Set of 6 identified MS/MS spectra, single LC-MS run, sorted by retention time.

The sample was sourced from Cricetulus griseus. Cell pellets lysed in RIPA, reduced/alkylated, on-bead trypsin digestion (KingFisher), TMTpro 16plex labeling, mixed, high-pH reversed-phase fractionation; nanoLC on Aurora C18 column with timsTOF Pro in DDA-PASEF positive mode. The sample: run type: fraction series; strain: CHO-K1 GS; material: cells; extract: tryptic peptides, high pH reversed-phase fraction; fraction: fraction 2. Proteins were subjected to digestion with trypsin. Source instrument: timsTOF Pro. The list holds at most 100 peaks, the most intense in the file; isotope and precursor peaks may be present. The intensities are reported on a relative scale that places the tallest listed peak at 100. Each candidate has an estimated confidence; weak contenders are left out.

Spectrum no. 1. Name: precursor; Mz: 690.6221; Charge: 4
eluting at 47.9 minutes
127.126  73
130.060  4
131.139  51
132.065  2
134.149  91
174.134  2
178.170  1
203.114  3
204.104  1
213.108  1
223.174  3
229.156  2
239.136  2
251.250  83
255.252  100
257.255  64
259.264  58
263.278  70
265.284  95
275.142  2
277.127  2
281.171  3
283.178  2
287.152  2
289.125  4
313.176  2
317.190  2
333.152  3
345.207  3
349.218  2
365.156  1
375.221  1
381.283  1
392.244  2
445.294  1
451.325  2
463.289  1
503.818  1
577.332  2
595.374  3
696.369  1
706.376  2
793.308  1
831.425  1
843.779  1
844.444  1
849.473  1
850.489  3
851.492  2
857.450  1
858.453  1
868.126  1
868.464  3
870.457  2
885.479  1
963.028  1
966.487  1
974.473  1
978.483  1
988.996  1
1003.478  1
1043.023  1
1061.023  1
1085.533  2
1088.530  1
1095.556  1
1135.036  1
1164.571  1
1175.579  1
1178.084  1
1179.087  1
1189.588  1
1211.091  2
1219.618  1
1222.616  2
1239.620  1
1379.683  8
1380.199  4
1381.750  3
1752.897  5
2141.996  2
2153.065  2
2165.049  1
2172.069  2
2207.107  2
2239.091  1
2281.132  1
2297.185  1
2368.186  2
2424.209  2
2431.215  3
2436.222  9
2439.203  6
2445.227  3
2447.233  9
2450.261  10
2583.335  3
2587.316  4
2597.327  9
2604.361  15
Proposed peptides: {"[TMTpro]-SAGGEENK[TMTpro]ENERPSAGSK[TMTpro]": "fairly high"}
Modified residues: a TMTpro tag on the N-terminus, a TMTpro tag on K8 and a TMTpro tag on K18
Chemical formula: C96[13C]21H194N28[15N]6O41
Theoretical neutral mass: 2758.4667 Da
Matched intensity: 26%
Peak labels:
451.325 → y1
595.374 → y3
850.489 → y6
963.028 → y12 2+
2297.185 → y16
392.244 → b1
463.289 → b2
577.332 → b4
706.376 → b5
1381.750 → b8
127.126 → tag reporter
131.139 → tag reporter
134.149 → tag reporter
851.492 → y6 iso1

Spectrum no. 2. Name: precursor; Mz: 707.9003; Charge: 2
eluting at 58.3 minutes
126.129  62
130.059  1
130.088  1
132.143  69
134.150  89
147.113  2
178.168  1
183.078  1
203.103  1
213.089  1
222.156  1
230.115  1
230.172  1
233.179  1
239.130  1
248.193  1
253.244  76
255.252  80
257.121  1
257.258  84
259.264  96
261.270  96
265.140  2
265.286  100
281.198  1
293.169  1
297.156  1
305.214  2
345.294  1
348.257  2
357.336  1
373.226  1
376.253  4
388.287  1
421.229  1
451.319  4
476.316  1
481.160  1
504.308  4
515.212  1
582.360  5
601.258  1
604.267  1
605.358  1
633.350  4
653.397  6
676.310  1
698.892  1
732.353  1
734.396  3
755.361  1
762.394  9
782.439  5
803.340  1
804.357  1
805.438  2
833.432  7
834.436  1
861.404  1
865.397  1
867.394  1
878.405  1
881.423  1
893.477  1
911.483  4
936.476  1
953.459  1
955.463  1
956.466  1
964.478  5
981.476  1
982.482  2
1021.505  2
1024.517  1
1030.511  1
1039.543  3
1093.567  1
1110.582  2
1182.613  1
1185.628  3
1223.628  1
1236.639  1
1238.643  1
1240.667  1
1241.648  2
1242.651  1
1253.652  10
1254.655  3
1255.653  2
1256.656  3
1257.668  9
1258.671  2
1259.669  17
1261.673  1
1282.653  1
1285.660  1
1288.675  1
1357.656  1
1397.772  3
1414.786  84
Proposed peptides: {"[TMTpro]-AQEEAMK[TMTpro]": "fairly high"}
Modified residues: a TMTpro tag on the N-terminus and a TMTpro tag on K7
Chemical formula: C48[13C]14H105N11[15N]4O19S
Theoretical neutral mass: 1413.7783 Da
Matched intensity: 38%
Peak labels:
451.319 → y1
582.360 → y2
653.397 → y3
782.439 → y4
911.483 → y5
1039.543 → y6
376.253 → b1
504.308 → b2
633.350 → b3
762.394 → b4
833.432 → b5
964.478 → b6
893.477 → y5-H2O
348.257 → a1
476.316 → a2
605.358 → a3
734.396 → a4
805.438 → a5
936.476 → a6
698.892 → prec-H2O 2+
1414.786 → prec
305.214 → cleaved tag
126.129 → tag reporter
132.143 → tag reporter
134.150 → tag reporter
834.436 → b5 iso1

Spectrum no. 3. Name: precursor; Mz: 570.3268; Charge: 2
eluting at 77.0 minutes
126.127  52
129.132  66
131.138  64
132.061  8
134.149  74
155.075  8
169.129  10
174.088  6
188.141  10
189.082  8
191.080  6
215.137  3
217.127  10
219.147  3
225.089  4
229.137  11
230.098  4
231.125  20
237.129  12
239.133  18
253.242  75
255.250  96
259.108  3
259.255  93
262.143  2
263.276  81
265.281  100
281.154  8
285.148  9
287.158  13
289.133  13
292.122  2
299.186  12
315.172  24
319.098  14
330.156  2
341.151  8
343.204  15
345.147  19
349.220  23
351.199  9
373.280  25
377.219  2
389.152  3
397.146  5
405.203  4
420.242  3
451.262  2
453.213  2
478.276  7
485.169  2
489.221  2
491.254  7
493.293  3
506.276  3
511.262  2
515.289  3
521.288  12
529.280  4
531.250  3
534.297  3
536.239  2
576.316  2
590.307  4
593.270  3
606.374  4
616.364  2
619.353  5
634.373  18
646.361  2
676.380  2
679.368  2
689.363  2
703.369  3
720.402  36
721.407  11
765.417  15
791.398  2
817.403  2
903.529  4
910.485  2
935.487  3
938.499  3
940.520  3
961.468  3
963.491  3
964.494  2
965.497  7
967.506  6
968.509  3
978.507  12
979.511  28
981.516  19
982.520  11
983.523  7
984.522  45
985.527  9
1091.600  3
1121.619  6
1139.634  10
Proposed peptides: {"[TMTpro]-DTLMISR": "fairly high"}
Modified residues: a TMTpro tag on the N-terminus
Chemical formula: C42[13C]7H87N11[15N]2O15S
Theoretical neutral mass: 1138.6341 Da
Matched intensity: 26%
Peak labels:
506.276 → y4
619.353 → y5
720.402 → y6
420.242 → b1
521.288 → b2
634.373 → b3
765.417 → b4
616.364 → b3-H2O
493.293 → a2
606.374 → a3
1139.634 → prec
126.127 → tag reporter
129.132 → tag reporter
131.138 → tag reporter
134.149 → tag reporter
721.407 → y6 iso1

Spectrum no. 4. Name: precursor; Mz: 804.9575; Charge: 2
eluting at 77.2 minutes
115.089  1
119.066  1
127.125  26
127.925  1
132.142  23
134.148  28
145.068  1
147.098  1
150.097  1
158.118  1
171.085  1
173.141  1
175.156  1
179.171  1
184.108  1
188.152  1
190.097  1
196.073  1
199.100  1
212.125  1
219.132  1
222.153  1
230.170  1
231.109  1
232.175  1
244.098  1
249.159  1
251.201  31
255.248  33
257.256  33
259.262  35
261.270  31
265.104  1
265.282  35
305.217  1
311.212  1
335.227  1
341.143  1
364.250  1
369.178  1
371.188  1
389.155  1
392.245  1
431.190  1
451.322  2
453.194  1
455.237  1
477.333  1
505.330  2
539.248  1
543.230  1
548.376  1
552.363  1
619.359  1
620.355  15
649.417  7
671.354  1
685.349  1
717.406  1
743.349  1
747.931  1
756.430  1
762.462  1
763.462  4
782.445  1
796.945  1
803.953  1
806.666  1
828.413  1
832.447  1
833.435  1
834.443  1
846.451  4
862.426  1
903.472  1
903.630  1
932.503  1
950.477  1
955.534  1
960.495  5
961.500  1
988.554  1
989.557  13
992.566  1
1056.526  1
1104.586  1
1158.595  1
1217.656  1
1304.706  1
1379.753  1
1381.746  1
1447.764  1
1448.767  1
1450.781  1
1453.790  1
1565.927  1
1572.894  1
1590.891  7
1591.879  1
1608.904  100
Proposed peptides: {"[TMTpro]-SEVPDPTQK[TMTpro]": "fairly high"}
Modified residues: a TMTpro tag on the N-terminus and a TMTpro tag on K9
Chemical formula: C58[13C]14H119N13[15N]4O23
Theoretical neutral mass: 1607.9016 Da
Matched intensity: 45%
Peak labels:
451.322 → y1
989.557 → y6
1217.656 → y8
392.245 → b1
620.355 → b3
717.406 → b4
832.447 → b5
1158.595 → b8
364.250 → a1
1608.904 → prec
305.217 → cleaved tag
127.125 → tag reporter
132.142 → tag reporter
134.148 → tag reporter

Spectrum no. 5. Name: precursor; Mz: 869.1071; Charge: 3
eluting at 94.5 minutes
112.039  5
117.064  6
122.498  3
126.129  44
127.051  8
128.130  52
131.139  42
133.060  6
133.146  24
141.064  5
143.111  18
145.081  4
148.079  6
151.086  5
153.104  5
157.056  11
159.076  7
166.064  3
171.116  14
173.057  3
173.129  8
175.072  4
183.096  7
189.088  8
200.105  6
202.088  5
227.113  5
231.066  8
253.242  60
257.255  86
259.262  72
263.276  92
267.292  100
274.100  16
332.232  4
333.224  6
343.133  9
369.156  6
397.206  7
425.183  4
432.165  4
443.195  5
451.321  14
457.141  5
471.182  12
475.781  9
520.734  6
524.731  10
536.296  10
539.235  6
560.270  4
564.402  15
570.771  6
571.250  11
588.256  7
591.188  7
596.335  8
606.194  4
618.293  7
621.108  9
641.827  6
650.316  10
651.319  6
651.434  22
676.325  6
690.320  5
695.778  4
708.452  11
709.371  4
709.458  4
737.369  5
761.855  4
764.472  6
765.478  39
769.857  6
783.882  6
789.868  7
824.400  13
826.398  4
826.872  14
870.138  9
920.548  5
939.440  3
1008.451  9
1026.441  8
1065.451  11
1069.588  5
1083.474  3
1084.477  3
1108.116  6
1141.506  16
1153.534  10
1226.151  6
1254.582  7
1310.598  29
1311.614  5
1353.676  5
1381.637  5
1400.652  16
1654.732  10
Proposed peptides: {"[TMTpro]-TEDSSDSGGLGSTGDAVGGSLK[TMTpro]": "high"}
Modified residues: a TMTpro tag on the N-terminus and a TMTpro tag on K22
Chemical formula: C94[13C]14H179N25[15N]4O44
Theoretical neutral mass: 2604.3012 Da
Matched intensity: 28%
Peak labels:
451.321 → y1
564.402 → y2
651.434 → y3
708.452 → y4
765.478 → y5
737.369 → b4
824.400 → b5
939.440 → b6
1026.441 → b7
1083.474 → b8
1310.598 → b11
596.335 → y10-NH3 2+
1008.451 → b7-H2O
1065.451 → b8-H2O
709.371 → a4
126.129 → tag reporter
128.130 → tag reporter
131.139 → tag reporter
133.146 → tag reporter
709.458 → y4 iso1
1084.477 → b8 iso1

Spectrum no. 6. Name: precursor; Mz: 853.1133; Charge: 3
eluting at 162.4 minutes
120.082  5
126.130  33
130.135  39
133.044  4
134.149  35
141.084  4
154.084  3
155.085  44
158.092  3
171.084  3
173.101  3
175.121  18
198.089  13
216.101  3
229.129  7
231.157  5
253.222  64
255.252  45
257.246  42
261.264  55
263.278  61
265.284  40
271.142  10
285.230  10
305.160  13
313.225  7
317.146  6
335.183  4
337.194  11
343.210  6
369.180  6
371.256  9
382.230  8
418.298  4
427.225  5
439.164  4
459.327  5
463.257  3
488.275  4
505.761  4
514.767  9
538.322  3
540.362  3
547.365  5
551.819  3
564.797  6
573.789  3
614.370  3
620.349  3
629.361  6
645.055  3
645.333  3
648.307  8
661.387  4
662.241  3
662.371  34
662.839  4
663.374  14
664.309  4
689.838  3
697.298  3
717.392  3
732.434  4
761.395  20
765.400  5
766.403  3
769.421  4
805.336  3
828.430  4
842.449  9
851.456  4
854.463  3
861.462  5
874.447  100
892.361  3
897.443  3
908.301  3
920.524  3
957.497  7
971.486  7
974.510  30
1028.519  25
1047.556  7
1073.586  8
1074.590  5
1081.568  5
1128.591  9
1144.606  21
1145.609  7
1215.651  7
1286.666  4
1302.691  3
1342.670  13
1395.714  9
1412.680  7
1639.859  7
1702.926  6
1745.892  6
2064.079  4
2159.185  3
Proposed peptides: {"[TMTpro]-LEDPDPGVQSAAVNVIC[Carbamidomethyl]ELAR": "high"}
Modified residues: a TMTpro tag on the N-terminus and carbamidomethylation on C17
Chemical formula: C103[13C]7H182N28[15N]2O37S
Theoretical neutral mass: 2556.3178 Da
Matched intensity: 42%
Peak labels:
175.121 → y1
488.275 → y4
648.307 → y5
761.395 → y6
974.510 → y8
1073.586 → y9
1144.606 → y10
1215.651 → y11
1302.691 → y12
765.400 → y14 2+
842.449 → y16 2+
418.298 → b1
662.371 → b3
874.447 → b5
971.486 → b6
1028.519 → b7
1342.670 → b10
158.092 → y1-NH3
229.129 → y2-NH3
957.497 → y8-NH3
1395.714 → b11-H2O
133.044 → immonium C(cam)
126.130 → tag reporter
130.135 → tag reporter
134.149 → tag reporter
663.374 → b3 iso1
1074.590 → y9 iso1
1145.609 → y10 iso1